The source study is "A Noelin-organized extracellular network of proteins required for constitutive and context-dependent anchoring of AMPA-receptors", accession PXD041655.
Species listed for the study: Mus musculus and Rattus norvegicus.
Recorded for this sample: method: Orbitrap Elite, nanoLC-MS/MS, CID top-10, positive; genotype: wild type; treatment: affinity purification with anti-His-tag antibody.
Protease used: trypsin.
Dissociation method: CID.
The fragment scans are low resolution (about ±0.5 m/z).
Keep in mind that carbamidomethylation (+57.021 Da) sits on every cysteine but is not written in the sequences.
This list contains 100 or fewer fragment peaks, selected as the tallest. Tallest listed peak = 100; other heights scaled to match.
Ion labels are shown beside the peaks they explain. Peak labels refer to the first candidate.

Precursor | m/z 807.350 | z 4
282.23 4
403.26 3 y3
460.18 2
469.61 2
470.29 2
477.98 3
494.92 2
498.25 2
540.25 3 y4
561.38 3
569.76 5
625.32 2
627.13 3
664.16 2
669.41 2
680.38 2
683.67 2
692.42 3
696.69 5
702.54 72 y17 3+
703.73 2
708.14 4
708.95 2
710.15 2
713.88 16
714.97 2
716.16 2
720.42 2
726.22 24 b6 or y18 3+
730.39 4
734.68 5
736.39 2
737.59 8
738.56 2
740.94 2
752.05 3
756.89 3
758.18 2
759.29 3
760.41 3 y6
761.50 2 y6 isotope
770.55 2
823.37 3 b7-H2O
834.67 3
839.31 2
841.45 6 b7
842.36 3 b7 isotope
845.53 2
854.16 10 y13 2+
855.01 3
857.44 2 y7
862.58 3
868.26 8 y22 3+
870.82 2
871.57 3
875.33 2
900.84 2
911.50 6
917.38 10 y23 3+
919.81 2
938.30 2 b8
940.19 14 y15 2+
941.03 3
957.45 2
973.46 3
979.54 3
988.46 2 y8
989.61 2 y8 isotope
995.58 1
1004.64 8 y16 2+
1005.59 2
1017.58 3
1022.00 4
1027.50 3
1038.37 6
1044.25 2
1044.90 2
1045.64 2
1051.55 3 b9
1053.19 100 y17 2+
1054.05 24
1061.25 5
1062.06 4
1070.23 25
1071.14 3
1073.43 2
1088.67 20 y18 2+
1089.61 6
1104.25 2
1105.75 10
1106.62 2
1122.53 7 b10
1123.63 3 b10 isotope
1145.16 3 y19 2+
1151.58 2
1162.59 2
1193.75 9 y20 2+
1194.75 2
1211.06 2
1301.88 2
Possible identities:
#1 FGSWM(+15.99)TDPLAPEGDNRVWYMD(-18.01)GYHNNR	85%
Modified residues: oxidation on M5 and dehydration on D21; Theoretical neutral mass: 3225.3821 Da; Explained intensity: 55%; Backbone bonds with an ion: 14 of 26; Stretches of unproven order: F1-W4, T6-D7, G13-D14, N15-Y19, G22-Y23, N25-R27